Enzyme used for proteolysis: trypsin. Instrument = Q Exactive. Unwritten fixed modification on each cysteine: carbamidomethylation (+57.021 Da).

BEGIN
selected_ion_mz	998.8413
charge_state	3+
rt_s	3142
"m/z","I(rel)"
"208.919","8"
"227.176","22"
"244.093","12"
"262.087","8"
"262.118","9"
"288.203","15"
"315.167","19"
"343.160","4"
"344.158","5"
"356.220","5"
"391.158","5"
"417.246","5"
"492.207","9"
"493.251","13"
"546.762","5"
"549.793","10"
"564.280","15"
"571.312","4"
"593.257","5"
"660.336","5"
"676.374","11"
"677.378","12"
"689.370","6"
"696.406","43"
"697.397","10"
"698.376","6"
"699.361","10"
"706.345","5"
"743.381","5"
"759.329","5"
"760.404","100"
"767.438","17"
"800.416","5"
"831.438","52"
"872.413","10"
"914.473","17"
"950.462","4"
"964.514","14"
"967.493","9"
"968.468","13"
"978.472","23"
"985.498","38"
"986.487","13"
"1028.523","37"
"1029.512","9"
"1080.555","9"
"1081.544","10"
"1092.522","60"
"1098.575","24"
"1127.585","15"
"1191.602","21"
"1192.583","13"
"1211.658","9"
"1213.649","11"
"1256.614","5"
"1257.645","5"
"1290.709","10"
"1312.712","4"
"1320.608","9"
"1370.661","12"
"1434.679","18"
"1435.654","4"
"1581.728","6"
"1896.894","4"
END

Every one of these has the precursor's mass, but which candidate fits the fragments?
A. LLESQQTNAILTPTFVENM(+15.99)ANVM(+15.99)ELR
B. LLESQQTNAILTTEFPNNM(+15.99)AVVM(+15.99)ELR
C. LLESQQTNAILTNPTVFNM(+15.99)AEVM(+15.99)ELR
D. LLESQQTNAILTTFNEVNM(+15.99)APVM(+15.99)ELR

Choice D, LLESQQTNAILTTFNEVNM(+15.99)APVM(+15.99)ELR. Series b and y, matched ions: 14 for A, 15 for B, 15 for C and 23 for D.

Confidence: 0.99
Peaks accounted for: b(2) 227.176, int. NE 244.093, int. NM(+15.99) 262.087, int. FN 262.118, y(2) 288.203, int. NEV 343.160, int. SQQ 344.158, b(3) 356.220, y(3) 417.246, int. TFNE 492.207, y(9)^2+ 546.762, y(4) 564.280, b(5) 571.312, y(6)-64 696.406, b(6) 699.361, y(6)-17 743.381, y(6) 760.404, y(7)-64 767.438, b(7) 800.416, y(7) 831.438, b(8) 914.473, b(9)-18 967.493, b(9)-17 968.468, y(8) 978.472, b(9) 985.498, y(9)-64 1028.523, b(10)-18 1080.555, b(10)-17 1081.544, y(9) 1092.522, b(10) 1098.575, y(10)-64 1127.585, y(10) 1191.602, b(11) 1211.658, b(12) 1312.712, y(11) 1320.608, y(12) 1434.679, y(13) 1581.728, y(16) 1896.894